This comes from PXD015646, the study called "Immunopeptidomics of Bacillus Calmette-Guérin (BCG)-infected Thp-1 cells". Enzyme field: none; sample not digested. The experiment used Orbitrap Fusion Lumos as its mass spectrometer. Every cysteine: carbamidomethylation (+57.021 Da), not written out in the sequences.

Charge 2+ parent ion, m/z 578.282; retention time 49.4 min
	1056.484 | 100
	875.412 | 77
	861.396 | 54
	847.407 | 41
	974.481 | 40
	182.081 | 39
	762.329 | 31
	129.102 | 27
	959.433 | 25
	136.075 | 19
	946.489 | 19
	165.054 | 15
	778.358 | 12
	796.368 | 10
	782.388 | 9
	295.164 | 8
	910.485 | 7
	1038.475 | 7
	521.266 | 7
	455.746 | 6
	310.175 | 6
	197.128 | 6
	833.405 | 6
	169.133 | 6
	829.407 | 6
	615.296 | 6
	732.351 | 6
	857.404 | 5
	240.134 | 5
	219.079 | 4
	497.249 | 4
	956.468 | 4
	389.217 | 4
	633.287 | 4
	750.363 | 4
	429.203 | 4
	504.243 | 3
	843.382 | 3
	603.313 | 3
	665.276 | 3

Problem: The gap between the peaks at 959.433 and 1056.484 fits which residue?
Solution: The gap is 97.051, which matches proline (P), residue mass 97.053.

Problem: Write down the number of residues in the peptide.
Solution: Number of residues: 9.

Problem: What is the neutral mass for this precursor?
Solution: Neutral mass = 2 × (m/z − 1.00728) = 1154.549 Da.

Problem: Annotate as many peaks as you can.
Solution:
182.08  y(1) +Y
295.16  y(2) +L
796.37  y(6)
959.43  y(7) +Y
1056.48  y(8) +P
197.13  b(2) +VP
603.31  b(5) +YKD
732.35  b(6) +E
861.40  b(7) +E
974.48  b(8) +L
778.36  y(6)-H2O
1038.48  y(8)-H2O
843.38  b(7)-H2O
956.47  b(8)-H2O
169.13  a(2)
833.41  a(7)
946.49  a(8)
389.22  internal PYK
504.24  internal PYKD
633.29  internal PYKDE
762.33  internal PYKDEE
136.08  imm. Y

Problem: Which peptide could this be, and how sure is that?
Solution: VPYKDEELY
Match confidence: 99%
Lower-ranked matches: n/a

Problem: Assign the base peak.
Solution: m/z 1056.484 is assigned as y(8), that is, the last 8 residues (PYKDEELY), charge 1+.

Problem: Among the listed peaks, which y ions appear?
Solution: y1, y2, y6, y7 and y8.

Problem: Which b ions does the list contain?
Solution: b2, b5, b6, b7 and b8.

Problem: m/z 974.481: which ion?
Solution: The identity of the m/z 974.481 peak is b(8): the first 8 residues (VPYKDEEL), charge 1+.